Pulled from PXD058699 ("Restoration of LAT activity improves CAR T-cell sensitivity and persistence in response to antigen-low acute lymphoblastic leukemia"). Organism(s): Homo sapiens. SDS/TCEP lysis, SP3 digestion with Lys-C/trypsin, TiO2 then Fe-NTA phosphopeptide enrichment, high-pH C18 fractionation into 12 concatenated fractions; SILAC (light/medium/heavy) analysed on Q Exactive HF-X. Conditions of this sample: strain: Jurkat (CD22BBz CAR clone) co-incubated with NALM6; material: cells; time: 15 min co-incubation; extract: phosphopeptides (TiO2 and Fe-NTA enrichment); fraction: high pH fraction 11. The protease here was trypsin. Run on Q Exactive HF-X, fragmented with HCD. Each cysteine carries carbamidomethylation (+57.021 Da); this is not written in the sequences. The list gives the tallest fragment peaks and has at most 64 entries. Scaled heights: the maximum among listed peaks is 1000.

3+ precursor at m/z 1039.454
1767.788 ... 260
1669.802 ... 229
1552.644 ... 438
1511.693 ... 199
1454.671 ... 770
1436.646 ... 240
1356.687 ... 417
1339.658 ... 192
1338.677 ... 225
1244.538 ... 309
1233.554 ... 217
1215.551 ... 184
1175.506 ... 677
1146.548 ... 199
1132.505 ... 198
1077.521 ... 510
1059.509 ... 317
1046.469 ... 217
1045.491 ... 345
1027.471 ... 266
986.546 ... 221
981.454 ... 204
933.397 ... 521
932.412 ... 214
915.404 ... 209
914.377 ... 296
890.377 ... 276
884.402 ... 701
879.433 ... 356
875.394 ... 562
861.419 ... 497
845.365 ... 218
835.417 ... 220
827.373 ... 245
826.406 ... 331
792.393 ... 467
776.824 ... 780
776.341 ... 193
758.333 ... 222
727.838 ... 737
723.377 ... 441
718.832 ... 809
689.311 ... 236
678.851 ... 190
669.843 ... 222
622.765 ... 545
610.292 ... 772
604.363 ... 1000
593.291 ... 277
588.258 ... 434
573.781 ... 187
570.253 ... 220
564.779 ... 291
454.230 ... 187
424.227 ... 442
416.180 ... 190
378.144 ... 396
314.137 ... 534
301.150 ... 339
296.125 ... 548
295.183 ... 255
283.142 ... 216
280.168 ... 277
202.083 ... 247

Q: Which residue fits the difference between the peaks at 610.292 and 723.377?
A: gap=113.085; residue=leucine or isoleucine (L/I); residue mass=113.084

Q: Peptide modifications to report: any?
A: Yes, the peptide bears phosphorylation on S19, phosphorylation on S23 and a heavy SILAC label on R28.

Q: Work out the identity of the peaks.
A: 295.183 y2+ +R[Label:13C(6)]N; 424.227 y3+ +E; 610.292 y5+ +GE; 723.377 y6+ +L; 890.377 y7+ +S[Phospho]; 1175.506 y10+ +PTS; 1552.644 y13+ +PLS[Phospho]; 776.824 y13++; 933.397 y16++ +PSE; 202.083 b2+ +NS; 301.150 b3+ +V; 416.180 b4+ +D; 588.258 b6+ +TA; 689.311 b7+ +T; 776.341 b8+ +S; 792.393 y7-H3PO4+; 879.433 y8-H3PO4+; 1077.521 y10-H3PO4+; 1244.538 y11-H3PO4+; 622.765 y11-H3PO4++; 1454.671 y13-H3PO4+; 727.838 y13-H3PO4++; 1767.788 y16-H3PO4+; 884.402 y16-H3PO4++; 283.142 b3-H2O+; 570.253 b6-H2O+; 758.333 b8-H2O+; 845.365 b9-H2O+; 932.412 b10-H2O+; 1045.491 b11-H2O+; 1046.469 b11-NH3+; 1132.505 b12-H2O+; 1233.554 b13-H2O+; 296.125 internal PSE-H2O; 314.137 internal PSE; 378.144 internal PLS[Phospho]

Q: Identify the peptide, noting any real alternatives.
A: NSVDTATSSSLSTPSEPLS[Phospho]PTSS[Phospho]LGEER[Label:13C(6)]N
Estimated confidence: high

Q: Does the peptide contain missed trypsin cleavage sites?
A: No missed sites.

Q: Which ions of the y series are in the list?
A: y2, y3, y5, y6, y7, y10, y13 and y16.

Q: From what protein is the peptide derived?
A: Glycogen [starch] synthase, muscle (GYS1, P13807), residues 709 to 737.

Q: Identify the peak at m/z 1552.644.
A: At m/z 1552.644 the ion is y13+, which denotes the last 13 residues (PLSPTSSLGEERN), charge 1+.